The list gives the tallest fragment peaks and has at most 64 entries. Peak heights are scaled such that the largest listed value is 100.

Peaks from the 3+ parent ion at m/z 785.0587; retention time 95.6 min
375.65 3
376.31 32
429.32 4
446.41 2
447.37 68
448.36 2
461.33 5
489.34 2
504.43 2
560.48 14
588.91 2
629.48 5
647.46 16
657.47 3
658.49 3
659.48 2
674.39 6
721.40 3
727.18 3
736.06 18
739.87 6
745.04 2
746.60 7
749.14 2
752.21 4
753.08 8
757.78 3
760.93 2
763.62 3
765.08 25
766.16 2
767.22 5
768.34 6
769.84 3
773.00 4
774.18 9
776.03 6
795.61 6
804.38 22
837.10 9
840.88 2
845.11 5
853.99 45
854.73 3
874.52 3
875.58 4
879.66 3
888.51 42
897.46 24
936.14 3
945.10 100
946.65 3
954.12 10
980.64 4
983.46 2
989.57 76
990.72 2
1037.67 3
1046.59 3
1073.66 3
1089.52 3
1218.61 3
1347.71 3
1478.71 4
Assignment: (+229.16)-SGSPSDNSGAEEMEVSLAK(+229.16)
Match confidence: secure
Modified residues: a TMT 6/10/11-plex tag on the N-terminus and a TMT 6/10/11-plex tag on K19; Monoisotopic mass: 2352.1521 Da; Bond coverage: 11 of 18; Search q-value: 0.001; Order not shown by the fragments: S1-S3, P4-N7, S8-A10
Ion assignments: y1+ 376.31; y2+ 447.37; y3+ 560.48; y4+ 647.46; y5+ 746.60; y6+ 875.58; b3+ 461.33; b7+ 874.52; b10+ 1089.52; b11+ 1218.61; b12+ 1347.71; b12++ 674.39; b13+ 1478.71; b13++ 739.87; b14++ 804.38; b15++ 853.99; b16++ 897.46; b17++ 954.12; b18++ 989.57; y4-H2O+ 629.48; b16-H2O++ 888.51; b17-H2O++ 945.10; y2+ isotope 448.36

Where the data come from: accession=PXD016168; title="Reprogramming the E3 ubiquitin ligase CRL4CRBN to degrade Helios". The material is from Homo sapiens. Sample conditions: run type: fraction series; strain: Jurkat; material: cells; health: T-cell acute lymphoblastic leukemia cell line; time: 4 hours; tmt channels: vehicle (DMSO) x3, ALV1 1 µM, ALV2 1 µM; fraction: 20. Peptides were produced with trypsin as the protease. Mass spectrometer: Orbitrap Fusion Lumos. Fragmentation method: CID. Expect fragment mass errors of up to 0.5 m/z.